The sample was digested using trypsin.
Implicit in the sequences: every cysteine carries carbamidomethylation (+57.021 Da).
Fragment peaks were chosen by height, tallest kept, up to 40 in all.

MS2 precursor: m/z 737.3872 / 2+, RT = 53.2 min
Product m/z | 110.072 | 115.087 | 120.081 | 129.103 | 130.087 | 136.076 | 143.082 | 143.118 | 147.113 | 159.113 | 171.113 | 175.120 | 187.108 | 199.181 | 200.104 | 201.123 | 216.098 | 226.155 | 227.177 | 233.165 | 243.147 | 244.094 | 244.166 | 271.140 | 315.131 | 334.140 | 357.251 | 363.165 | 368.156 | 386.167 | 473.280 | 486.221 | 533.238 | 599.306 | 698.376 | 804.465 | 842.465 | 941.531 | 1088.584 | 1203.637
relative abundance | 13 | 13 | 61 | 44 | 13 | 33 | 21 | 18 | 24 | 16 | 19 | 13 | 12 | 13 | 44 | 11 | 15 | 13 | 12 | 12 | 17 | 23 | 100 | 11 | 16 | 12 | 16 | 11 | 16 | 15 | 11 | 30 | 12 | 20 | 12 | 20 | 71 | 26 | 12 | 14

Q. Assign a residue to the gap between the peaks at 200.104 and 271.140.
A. Measured gap 71.036 versus residue mass 71.037: a match to alanine (A).

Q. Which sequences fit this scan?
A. {"AAGADFVGAEDLIPK": 0.90}

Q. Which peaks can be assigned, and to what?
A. 115.087 -> a2, 120.081 -> immonium F, 129.103 -> y1-H2O, 130.087 -> y1-NH3, 143.082 -> b2, 147.113 -> y1, 199.181 -> internal LI-CO, 200.104 -> b3, 226.155 -> y2-H2O, 227.177 -> internal LI, 243.147 -> a4, 244.094 -> internal GAD, 244.166 -> y2, 271.140 -> b4, 315.131 -> internal AGAD, 334.140 -> internal ADF, 357.251 -> y3, 368.156 -> b5-H2O, 386.167 -> b5, 533.238 -> b6, 842.465 -> y8, 941.531 -> y9, 1203.637 -> y11

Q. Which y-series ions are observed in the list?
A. y1, y2, y3, y8, y9 and y11.

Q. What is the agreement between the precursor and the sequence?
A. Computed m/z 737.3828, giving +5.9 ppm error.

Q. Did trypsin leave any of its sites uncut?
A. No.

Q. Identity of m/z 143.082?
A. What appears at m/z 143.082 is b2, namely the first 2 residues (AA), charge 1+.